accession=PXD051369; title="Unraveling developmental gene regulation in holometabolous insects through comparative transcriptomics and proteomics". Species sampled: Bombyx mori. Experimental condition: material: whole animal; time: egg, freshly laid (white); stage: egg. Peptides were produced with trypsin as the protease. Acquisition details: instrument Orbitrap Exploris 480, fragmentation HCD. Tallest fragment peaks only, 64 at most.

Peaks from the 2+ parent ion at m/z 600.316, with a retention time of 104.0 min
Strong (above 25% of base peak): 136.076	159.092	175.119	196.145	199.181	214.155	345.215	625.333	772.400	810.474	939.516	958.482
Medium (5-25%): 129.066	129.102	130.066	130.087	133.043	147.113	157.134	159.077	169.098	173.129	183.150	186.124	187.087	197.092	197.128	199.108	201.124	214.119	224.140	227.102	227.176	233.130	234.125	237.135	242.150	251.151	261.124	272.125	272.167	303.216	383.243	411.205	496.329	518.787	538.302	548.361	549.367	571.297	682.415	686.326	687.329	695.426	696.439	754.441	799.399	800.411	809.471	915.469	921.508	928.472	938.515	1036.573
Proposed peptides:
#1 QLWFSLYSR (confidence 0.99)
Share of listed intensity explained: 35%
Measured neutral mass: 1198.617 Da
Order taken from the database: Q1-L2, L6-S8
Peak assignments: 136.076: immonium Y, 159.092: immonium W, 175.119: y1+, 214.155: a2+, 224.140: b2-H2O+, 242.150: b2+, 411.205: b3-NH3+, 538.302: y4+, 625.333: y5+, 772.400: y6+, 958.482: y7+
Likely also present: YPENFFLLR/2 at m/z 599.82, with 261.124: b2+, 548.361: y4+, 695.426: y5+, 809.471: y6+, 938.515: y7+